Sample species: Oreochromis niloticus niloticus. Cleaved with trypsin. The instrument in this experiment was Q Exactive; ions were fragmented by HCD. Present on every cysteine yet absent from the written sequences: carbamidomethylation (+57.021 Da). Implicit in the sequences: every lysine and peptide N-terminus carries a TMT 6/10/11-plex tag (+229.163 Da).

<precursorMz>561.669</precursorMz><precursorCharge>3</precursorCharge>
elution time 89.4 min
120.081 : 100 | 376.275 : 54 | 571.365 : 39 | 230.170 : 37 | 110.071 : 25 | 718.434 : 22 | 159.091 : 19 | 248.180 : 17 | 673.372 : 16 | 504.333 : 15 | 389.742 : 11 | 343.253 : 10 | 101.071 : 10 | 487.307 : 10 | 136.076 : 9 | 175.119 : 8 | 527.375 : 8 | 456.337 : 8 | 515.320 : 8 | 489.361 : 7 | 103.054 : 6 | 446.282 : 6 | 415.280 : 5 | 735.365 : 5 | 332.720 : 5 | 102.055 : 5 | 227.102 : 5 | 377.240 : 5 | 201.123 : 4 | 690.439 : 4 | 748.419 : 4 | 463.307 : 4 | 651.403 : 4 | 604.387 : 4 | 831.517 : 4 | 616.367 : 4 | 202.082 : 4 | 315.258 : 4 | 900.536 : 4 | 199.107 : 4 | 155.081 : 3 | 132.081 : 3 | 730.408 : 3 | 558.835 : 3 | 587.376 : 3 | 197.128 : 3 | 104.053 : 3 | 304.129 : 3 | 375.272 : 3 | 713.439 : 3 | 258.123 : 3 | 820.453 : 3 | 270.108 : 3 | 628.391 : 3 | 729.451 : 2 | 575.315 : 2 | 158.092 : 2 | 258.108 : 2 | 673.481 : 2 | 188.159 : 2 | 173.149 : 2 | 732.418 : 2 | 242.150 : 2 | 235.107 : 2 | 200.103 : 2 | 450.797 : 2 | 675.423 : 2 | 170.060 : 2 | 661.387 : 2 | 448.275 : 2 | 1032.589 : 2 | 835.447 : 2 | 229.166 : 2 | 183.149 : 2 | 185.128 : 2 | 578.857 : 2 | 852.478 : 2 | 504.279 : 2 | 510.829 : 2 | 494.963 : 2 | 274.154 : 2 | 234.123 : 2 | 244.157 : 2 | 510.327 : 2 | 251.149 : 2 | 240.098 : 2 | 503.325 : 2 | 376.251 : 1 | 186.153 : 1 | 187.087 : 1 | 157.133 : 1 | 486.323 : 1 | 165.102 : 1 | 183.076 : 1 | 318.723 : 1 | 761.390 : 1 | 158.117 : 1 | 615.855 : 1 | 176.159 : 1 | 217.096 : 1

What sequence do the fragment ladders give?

The precursor's neutral mass is 1681.985 Da, given m/z 561.669 and charge 3+.

Start at 19.018 (water plus a proton) and follow the y series from the C-terminus:
y1 376.275: +357.257 = K(+229.16)
y2 504.333: +128.058 = Q
y3 651.403: +147.070 = F
y5 852.478: +201.075 = perhaps N + S (order unknown)
From: last y ion; to: whole peptide (MH+); difference: 830.51 = an unresolved gap

b ladder as read from the N-terminus, with a proton (1.007) as the base:
b1 343.253: +342.246 = L/I with the terminal +229.16
b2 456.337: +113.084 = L/I
b3 571.365: +115.028 = D
b4 718.434: +147.069 = F
b5 831.517: +113.083 = L/I
b7 1032.589: +201.072 = perhaps N + S (order unknown)
MH+ less water exceeds the last b ion by 632.39, corresponding to an unresolved gap

These steps get as far as LLDFL[201.072 Da]FQK, leaving the gaps open. L stands for leucine or isoleucine, which have the same mass.

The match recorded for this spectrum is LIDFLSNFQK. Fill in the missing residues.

201.072: SN, 201.075 by calculation
Peptide mass: 1681.981 Da (calculated).

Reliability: 99%
Ion assignments: 120.081 is immonium F; 376.275 is y1; 571.365 is b3; 230.170 is tag ion; 718.434 is b4; 504.333 is y2; 343.253 is b1; 101.071 is immonium Q; 487.307 is y2-NH3; 456.337 is b2; 201.123 is internal LS; 690.439 is a4; 748.419 is y4-NH3; 651.403 is y3; 831.517 is b5; 202.082 is internal SN; 315.258 is a1; 900.536 is b6-H2O; 1032.589 is b7; 835.447 is y5-NH3; 852.478 is y5; 244.157 is y2-NH3²⁺; 486.323 is y2-H2O